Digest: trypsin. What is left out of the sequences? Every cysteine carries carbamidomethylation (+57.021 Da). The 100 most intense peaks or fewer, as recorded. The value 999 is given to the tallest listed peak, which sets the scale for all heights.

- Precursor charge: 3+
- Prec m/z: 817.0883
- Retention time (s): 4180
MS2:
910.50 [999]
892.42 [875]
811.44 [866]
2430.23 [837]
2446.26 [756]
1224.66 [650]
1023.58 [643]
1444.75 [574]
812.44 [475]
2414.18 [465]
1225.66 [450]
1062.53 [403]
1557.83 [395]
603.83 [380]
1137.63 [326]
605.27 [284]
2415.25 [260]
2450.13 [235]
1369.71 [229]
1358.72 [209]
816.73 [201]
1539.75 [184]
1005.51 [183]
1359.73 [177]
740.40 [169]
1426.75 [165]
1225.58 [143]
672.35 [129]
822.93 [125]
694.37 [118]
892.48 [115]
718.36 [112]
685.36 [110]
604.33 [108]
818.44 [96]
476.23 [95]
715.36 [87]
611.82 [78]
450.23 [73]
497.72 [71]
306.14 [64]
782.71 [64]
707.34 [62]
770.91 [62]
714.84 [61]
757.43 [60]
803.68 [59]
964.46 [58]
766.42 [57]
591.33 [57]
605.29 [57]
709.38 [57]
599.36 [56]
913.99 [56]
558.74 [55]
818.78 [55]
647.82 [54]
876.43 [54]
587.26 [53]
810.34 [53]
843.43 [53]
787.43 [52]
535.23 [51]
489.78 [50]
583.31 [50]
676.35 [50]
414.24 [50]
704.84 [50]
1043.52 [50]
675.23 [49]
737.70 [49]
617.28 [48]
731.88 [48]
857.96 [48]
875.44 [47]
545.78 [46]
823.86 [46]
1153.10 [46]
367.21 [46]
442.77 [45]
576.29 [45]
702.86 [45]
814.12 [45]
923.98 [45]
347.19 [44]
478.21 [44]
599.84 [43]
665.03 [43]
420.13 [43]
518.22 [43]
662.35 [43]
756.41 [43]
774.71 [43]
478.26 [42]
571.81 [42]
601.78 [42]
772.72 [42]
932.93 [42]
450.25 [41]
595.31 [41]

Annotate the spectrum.
y3 +AEK = 347.19 | y4 +E = 476.23 | y5 +E = 605.27 | y6 +I = 718.36 | y8 +SS = 892.42 | y9 +I = 1005.51 | y10 +G = 1062.53 | y11 +Y = 1225.58 | y14 +LNS = 1539.75 | b6 = 740.40 | b7 +A = 811.44 | b8 +V = 910.50 | b9 +L = 1023.58 | b10 +N = 1137.63 | b11 +S = 1224.66 | b12^2+ +Y = 694.37 | b13 +G = 1444.75 | b14 +I = 1557.83 | b15^2+ +S = 822.93 | y5-H2O = 587.26 | y12-H2O^2+ = 647.82 | y13-H2O^2+ = 704.84 | b3-H2O = 367.21 | b11-H2O^2+ = 603.83 | b12-H2O = 1369.71 | b12-H2O^2+ = 685.36 | b13-H2O = 1426.75 | b14-NH3^2+ = 770.91 | b17-H2O^2+ = 913.99 | b19-NH3^2+ = 1043.52 | b11-H2O^2+ isotope = 604.33 | b7 isotope = 812.44 | b11 isotope = 1225.66

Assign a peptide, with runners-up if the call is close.
RIDQINAVLNSYGISSIEEAEK
Assignment confidence: secure

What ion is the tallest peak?
m/z 910.50 is b8: the first 8 residues (RIDQINAV), charge 1+.

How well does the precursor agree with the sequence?
The expected m/z is 817.0905, making the error -2.7 ppm.